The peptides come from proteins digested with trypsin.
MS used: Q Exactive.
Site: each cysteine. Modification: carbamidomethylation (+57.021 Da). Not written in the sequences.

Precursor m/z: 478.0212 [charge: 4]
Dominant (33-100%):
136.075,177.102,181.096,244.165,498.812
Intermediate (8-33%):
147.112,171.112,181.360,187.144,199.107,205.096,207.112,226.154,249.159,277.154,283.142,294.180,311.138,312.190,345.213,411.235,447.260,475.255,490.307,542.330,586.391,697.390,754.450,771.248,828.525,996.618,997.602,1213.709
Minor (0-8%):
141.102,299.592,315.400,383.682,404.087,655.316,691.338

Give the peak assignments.
y1+ +K = 147.112; y2+ +P = 244.165; y3+ +T = 345.213; y5+ +KL = 586.391; y7+ +NK = 828.525; y9+ +PA = 996.618; y9++ = 498.812; y10++ +S = 542.330; y12++ +YF = 697.390; b2+ +GF = 205.096; y2-H2O+ = 226.154; a2+ = 177.102; PT-CO internal = 171.112; PT-H2O internal = 181.096; PT internal = 199.107; IY-CO internal = 249.159; IY internal = 277.154; YF-CO internal = 283.142; PTI-H2O internal = 294.180; YF internal = 311.138; PTI internal = 312.190; PANK internal = 411.235; PTIY internal = 475.255; Y immonium = 136.075

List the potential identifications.
1. GFPTIYFSPANKKLTPK (prob. 0.99)

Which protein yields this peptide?
Protein disulfide-isomerase A3 (Pdia3, P27773), residues 449 to 465.

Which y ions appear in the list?
y1, y2, y3, y5, y7, y9, y10 and y12.